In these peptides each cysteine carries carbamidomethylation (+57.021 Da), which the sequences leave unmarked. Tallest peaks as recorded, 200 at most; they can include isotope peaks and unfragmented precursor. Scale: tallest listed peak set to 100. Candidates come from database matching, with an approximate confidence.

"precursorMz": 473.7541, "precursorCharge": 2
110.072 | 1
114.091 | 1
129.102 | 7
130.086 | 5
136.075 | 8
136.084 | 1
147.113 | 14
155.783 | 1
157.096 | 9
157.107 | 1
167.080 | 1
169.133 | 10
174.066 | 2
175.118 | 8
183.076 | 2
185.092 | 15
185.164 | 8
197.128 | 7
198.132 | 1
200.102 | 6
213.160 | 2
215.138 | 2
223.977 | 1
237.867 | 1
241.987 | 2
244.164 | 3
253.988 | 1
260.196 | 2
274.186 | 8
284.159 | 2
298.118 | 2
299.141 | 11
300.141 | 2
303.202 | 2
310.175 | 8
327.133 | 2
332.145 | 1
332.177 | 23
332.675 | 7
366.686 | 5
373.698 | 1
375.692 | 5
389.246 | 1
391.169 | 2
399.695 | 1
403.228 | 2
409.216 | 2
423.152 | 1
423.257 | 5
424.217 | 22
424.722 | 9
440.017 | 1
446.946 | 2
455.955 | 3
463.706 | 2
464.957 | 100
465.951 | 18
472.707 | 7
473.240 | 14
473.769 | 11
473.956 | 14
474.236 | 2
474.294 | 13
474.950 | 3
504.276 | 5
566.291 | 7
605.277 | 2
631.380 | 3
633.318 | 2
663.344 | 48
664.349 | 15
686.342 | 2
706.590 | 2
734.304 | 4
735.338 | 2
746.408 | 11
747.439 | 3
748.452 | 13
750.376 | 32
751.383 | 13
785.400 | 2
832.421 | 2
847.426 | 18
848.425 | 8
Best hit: VPSPYEVR, confident
Monoisotopic mass: 945.4920 Da
Precursor mass error: +1.8 ppm
Bond coverage: 7 of 7
Neutral mass: 945.494 Da
Order taken from the database: none
Annotated peaks:
663.344 y5
750.376 y6
332.177 y5++
424.217 y7++
847.426 y7
185.092 internal PS
664.349 y5 13C
751.383 y6 13C
169.133 a2
424.722 y7++ 13C
157.096 internal PS-CO
274.186 y2
136.075 Imm-Y
175.118 y1
848.425 y7 13C
566.291 y4
197.128 b2
366.686 y6-H2O++
375.692 y6++
403.228 y3
284.159 b3
167.080 internal PS-H2O
198.132 b2 13C
157.107 y1-H2O

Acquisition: Sample source (organism): Homo sapiens. Fragmentation by HCD.